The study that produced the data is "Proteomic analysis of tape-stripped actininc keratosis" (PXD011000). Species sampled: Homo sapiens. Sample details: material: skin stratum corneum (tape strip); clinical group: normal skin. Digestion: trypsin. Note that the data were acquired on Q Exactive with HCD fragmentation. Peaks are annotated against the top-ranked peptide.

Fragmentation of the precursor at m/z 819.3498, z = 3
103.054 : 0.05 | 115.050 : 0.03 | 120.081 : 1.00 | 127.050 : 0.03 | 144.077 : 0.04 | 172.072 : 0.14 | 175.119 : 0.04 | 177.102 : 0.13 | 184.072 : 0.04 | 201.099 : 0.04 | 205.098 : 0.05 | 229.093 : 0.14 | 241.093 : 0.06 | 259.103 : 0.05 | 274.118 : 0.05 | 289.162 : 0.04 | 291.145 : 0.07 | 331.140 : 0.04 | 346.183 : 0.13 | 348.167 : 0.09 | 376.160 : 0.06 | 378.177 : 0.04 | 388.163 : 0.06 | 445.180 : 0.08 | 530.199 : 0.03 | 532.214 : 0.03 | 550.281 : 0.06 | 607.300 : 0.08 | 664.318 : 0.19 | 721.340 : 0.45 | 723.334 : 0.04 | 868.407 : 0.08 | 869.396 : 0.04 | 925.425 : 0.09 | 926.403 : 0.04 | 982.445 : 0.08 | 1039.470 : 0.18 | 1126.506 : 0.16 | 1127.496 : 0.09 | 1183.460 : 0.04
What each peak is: y1 175.119, y3 289.162, y4 346.183, y6 550.281, y7 607.300, y8 664.318, y9 721.340, y10 868.407, y11 925.425, y12 982.445, y13 1039.470, y14 1126.506, b1 115.050, b2 172.072, b3 229.093, b4 376.160, a2 144.077, a3 201.099, a4 348.167, internal GF-CO 177.102, internal GF 205.098, internal GGGS 259.103, F immonium 120.081
Proposed peptide: (+57.02)-GGGFGGGSSFGGGSGFSGGGFGGGGFGGGR, favoured